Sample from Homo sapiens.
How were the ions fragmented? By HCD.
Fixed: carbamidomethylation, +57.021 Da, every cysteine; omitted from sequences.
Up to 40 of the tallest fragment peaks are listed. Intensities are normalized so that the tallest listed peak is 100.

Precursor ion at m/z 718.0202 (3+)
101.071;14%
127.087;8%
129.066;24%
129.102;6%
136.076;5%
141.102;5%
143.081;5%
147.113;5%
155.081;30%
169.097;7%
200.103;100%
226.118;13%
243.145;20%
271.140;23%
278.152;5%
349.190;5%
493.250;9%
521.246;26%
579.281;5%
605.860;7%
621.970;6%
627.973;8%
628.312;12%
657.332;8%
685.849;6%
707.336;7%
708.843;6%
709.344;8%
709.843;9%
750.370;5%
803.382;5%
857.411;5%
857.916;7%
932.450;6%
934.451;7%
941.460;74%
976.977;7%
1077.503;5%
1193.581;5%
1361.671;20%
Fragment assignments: 147.113 (y1+); 278.152 (y2+); 349.190 (y3+); 579.281 (y5+); 707.336 (y6+); 1193.581 (y12+); 1361.671 (y14+); 857.411 (y17++); 941.460 (y19++); 976.977 (y20++); 129.066 (b2+); 200.103 (b3+); 271.140 (b4+); 129.102 (y1-H2O+); 932.450 (y19-H2O++); 101.071 (a2+); 243.145 (a4+); 141.102 (int(AP-CO)); 143.081 (int(AA)); 169.097 (int(AP)); 521.246 (int(PASQH)); 857.916 (y17++ M+1)
Best candidate: GAAAPASQHPATGTGAVQTEAMK
Confidence in the match: 99%
Other contenders: nothing close
Molecular formula: C89H146N28O32S | Theoretical neutral mass: 2151.0379 Da | Share of listed intensity explained: 71% | Protein: Caprin-1 (CAPRIN1, Q14444) | Protein positions: 33-55 | Protein's organism: Homo sapiens | Observed mass: 2151.039 Da | Order taken from the database: G1-A2, P5-A6, S7-H9, P10-A11, T12-V17, T19-E20